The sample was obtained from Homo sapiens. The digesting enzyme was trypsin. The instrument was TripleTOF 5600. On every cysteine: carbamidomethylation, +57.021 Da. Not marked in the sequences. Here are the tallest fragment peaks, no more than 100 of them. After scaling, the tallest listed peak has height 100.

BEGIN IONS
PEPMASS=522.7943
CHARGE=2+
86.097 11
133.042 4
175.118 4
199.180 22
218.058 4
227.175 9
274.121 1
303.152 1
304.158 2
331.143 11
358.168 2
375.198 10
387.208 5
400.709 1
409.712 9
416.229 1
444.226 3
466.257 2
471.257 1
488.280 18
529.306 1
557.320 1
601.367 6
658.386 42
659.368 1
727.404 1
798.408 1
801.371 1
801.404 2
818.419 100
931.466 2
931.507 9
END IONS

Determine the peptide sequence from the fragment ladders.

Precursor m/z 522.7943, charge 2+, neutral mass 1043.574 Da.

y ladder, starting at 19.018 for water plus a proton, read from the C-terminus:
y1 175.118: +156.100 = R
y2 304.158: +129.040 = E
y3 375.198: +71.040 = A
y4 488.280: +113.082 = L/I
y5 601.367: +113.087 = L/I
y6 658.386: +57.019 = G
y7 818.419: +160.033 = C(+57.02)
y8 931.507: +113.088 = L/I
Final y -> MH+: 113.07 = L/I

b series, N-terminal residue first, counted from a proton (1.007):
b2 227.175: +226.168 = tentatively L/I + L/I
b3 387.208: +160.033 = C(+57.02)
b4 444.226: +57.018 = G
b5 557.320: +113.094 = L/I

The peptide comes out as LLCGLLAER, calculated mass 1043.580 Da. The ladders do not distinguish L from I.

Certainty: very strong, 99%
Peak identities:
- immonium L/I, 86.10
- immonium C(cam), 133.04
- y1+, 175.12
- a2+, 199.18
- CG internal, 218.06
- b2+, 227.18
- LC internal, 274.12
- y2+, 304.16
- LCG internal, 331.14
- y3-NH3+, 358.17
- y3+, 375.20
- b3+, 387.21
- y7-H2O++, 400.71
- y7++, 409.71
- a4+, 416.23
- b4+, 444.23
- y8++, 466.26
- y4-NH3+, 471.26
- y4+, 488.28
- b5+, 557.32
- y5+, 601.37
- y6+, 658.39
- y7-NH3+, 801.40
- y7+, 818.42
- y8+, 931.51